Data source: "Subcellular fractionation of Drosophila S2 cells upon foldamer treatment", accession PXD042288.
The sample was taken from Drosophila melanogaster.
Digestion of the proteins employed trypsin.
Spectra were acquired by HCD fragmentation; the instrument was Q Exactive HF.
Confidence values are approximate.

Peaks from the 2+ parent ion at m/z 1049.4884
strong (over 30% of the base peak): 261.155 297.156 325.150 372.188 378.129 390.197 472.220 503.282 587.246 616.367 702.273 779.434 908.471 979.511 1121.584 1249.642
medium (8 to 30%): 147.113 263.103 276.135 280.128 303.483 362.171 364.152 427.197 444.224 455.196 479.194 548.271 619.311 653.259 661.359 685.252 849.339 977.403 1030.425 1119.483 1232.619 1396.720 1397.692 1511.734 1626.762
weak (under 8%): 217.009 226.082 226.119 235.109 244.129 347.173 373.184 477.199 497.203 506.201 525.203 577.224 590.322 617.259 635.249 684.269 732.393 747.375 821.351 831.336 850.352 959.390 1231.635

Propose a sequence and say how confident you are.
[-17.0265]-QNVFDDFQAAAEYLIENK
Estimated confidence: high
Runners-up: none

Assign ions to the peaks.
{"b3": 325.150, "internal FDD": 378.129, "y10": 1121.584, "b6": 702.273, "a3": 297.156, "y4": 503.282, "b4": 472.220, "y8": 979.511, "y3-18": 372.188, "y3": 390.197, "y2": 261.155, "y11": 1249.642, "y6": 779.434, "y5": 616.367, "b5": 587.246, "y7": 908.471, "b7": 849.339, "y11-17": 1232.619, "y12": 1396.720, "y14": 1626.762, "a4": 444.224, "y13": 1511.734, "b9-18": 1030.425, "internal FD": 263.103, "b10": 1119.483, "b6-17": 685.252, "internal VFD": 362.171, "y1": 147.113, "internal AEY": 364.152, "internal FQ": 276.135, "b4-17": 455.196, "b8": 977.403, "b6-18": 684.269, "b2": 226.082, "y2-17": 244.129, "a7": 821.351, "y13-18^2+": 747.375, "b8-18": 959.390, "y11-18": 1231.635, "internal VFDD": 477.199, "internal FD-28": 235.109, "b7-18": 831.336, "internal FQA": 347.173}